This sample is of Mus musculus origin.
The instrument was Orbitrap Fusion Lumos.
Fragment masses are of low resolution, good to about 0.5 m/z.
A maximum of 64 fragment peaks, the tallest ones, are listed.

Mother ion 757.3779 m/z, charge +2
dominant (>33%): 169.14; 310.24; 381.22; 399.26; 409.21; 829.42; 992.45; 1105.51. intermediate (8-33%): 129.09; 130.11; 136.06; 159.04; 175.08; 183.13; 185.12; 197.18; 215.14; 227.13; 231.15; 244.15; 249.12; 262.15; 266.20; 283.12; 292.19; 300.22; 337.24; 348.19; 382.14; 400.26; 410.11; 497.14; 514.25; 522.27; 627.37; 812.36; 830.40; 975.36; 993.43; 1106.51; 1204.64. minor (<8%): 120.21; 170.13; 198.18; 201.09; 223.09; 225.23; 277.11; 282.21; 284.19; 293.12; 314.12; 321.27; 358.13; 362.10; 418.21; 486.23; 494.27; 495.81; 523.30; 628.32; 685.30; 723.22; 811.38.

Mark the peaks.
136.06: imm(Y)
175.08: y(1)
185.12: a(2)
244.15: y(2)-H2O
262.15: y(2)
282.21: a(3)
292.19: b(3)-H2O
310.24: b(3)
381.22: a(4) or y(3)-H2O
399.26: y(3)
400.26: y(3) isotope
409.21: b(4)
410.11: b(4) isotope
494.27: a(5)
497.14: y(4)-NH3 or y(8)^2+
514.25: y(4)
522.27: b(5)
523.30: b(5) isotope
627.37: y(5)
628.32: y(5) isotope
685.30: b(6)
811.38: y(7)-H2O
812.36: y(7)-NH3
829.42: y(7)
830.40: y(7) isotope
975.36: y(8)-NH3
992.45: y(8)
993.43: y(8) isotope
1105.51: y(9)
1106.51: y(9) isotope
1204.64: y(10)

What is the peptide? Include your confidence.
#1 [-17.0265]-QTPVLYAMLDHSR (near certain)

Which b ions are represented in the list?
b3, b4, b5 and b6.